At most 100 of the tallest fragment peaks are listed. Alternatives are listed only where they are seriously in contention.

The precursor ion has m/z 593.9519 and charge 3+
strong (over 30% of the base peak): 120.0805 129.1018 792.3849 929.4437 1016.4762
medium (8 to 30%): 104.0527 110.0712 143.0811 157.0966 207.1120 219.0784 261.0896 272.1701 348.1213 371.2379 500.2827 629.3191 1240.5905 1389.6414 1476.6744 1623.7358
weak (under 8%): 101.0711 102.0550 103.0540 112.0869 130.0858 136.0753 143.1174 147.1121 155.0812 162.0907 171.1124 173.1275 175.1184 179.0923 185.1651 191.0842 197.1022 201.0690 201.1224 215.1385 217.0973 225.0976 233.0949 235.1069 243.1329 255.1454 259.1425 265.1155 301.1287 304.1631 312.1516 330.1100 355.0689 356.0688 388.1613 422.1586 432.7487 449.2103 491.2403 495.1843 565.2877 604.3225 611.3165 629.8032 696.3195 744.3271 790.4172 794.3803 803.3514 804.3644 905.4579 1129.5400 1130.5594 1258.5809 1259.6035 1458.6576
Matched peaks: {"y1 +R": 175.1184, "y2 +P": 272.1701, "y3 +V": 371.2379, "y4 +E": 500.2827, "y5 +E": 629.3191, "y6 +Y": 792.3849, "y7 +H": 929.4437, "y8 +S": 1016.4762, "y9 2+ +L": 565.2877, "y10 2+ +E": 629.8032, "y11 +M": 1389.6414, "y12 +S": 1476.6744, "y13 +F": 1623.7358, "b2 +GV": 157.0966, "b3 +F": 304.1631, "y2-NH3": 255.1454, "y5-H2O": 611.3165, "y10-H2O": 1240.5905, "y12-H2O": 1458.6576, "a2": 129.1018, "internal LS-CO": 173.1275, "internal SM-CO": 191.0842, "internal SH-CO": 197.1022, "internal SM-H2O": 201.0690, "internal LS": 201.1224, "internal FS-CO": 207.1120, "internal EL-CO": 215.1385, "internal FS-H2O": 217.0973, "internal SM": 219.0784, "internal SH": 225.0976, "internal ME-CO": 233.0949, "internal FS": 235.1069, "internal EL": 243.1329, "internal ME": 261.0896, "internal HY": 301.1287, "internal SME-H2O": 330.1100, "internal SME": 348.1213, "internal SHY": 388.1613, "imm E": 102.0550, "imm M": 104.0527, "imm H": 110.0712, "imm R-NH3": 112.0869, "imm F": 120.0805, "imm Y": 136.0753}
Shortlist:
1. GVFSMELSHYEEVPR - 99%
PTMs: none; Theoretical neutral mass: 1778.8298 Da; Intensity explained: 86%; Bond coverage: 13 of 14; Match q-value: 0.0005; Observed mass: 1778.834 Da

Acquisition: The proteins were cleaved with trypsin. MS instrument: Q Exactive. The software merged each recognised isotope cluster into one peak at charge 1.